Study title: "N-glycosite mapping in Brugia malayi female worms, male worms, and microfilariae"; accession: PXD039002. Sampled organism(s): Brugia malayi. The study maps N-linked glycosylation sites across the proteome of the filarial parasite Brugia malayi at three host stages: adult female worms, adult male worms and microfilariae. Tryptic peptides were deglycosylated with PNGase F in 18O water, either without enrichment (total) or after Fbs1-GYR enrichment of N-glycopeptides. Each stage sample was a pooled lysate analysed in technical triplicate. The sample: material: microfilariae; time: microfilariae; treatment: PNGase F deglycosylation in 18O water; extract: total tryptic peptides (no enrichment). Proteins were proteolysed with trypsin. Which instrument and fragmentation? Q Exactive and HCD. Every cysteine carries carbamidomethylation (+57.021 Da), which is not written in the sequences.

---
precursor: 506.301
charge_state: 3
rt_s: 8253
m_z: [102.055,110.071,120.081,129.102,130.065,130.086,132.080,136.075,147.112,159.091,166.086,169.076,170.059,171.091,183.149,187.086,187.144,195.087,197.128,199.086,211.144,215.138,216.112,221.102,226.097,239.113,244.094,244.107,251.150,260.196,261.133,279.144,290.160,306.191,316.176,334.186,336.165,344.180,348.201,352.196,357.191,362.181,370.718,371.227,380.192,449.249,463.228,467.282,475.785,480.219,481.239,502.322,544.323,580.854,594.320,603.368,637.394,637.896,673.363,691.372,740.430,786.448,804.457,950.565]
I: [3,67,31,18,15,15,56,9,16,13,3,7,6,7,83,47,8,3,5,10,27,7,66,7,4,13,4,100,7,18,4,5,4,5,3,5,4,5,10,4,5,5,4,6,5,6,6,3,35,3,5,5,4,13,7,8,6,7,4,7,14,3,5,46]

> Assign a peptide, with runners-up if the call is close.
GWIPIPIHTIELK
Posterior probability: 99%

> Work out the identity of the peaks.
102.055 -> imm(E); 110.071 -> imm(H); 129.102 -> y1-H2O; 130.086 -> y1-NH3; 147.112 -> y1; 159.091 -> imm(W); 183.149 -> int IP-CO; 187.144 -> int TI-CO; 197.128 -> int TI-H2O; 211.144 -> int IP; 215.138 -> int TI; 216.112 -> a2; 221.102 -> int HT-H2O; 226.097 -> b2-H2O; 239.113 -> int HT; 244.107 -> b2; 251.150 -> int IH; 260.196 -> y2; 334.186 -> int IHT-H2O; 344.180 -> int TIE; 348.201 -> int PIH; 352.196 -> int IHT; 357.191 -> b3; 370.718 -> y6++; 371.227 -> y3-H2O; 449.249 -> int PIHT; 475.785 -> y8++; 481.239 -> int HTIE; 502.322 -> y4; 580.854 -> y10++; 603.368 -> y5; 637.394 -> y11++; 637.896 -> y11++ isotope; 691.372 -> int PIHTIE; 740.430 -> y6; 950.565 -> y8

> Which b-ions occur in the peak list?
b2 and b3.